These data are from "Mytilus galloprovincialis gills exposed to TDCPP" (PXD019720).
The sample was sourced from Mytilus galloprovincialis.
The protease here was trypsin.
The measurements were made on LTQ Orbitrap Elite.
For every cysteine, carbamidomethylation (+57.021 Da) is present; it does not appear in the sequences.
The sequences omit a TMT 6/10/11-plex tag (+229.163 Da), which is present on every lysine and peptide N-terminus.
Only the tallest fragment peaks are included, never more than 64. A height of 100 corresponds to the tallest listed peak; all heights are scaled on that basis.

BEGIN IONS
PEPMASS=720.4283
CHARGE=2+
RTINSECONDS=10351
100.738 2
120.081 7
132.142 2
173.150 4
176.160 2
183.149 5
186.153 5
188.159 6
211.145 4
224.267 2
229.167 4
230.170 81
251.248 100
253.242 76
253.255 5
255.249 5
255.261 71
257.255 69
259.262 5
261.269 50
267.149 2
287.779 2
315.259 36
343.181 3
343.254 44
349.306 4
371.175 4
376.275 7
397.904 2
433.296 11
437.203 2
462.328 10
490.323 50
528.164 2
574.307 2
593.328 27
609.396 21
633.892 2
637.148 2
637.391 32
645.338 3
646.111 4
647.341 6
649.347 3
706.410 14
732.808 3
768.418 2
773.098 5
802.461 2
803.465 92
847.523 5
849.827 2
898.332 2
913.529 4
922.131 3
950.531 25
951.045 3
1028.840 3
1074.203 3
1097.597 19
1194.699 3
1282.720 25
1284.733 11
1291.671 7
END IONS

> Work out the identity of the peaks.
m/z 376.28: y1
m/z 433.30: y2
m/z 593.33: y3
m/z 706.41: y4
m/z 803.47: y5
m/z 950.53: y6
m/z 1097.60: y7
m/z 343.25: b1
m/z 490.32: b2
m/z 637.39: b3
m/z 847.52: b5
m/z 315.26: a1
m/z 462.33: a2
m/z 609.40: a3
m/z 371.18: internal PLC
m/z 120.08: imm. F
m/z 230.17: whole tag

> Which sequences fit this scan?
IFFPLCGK (prob. 99%)

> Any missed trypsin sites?
No, none.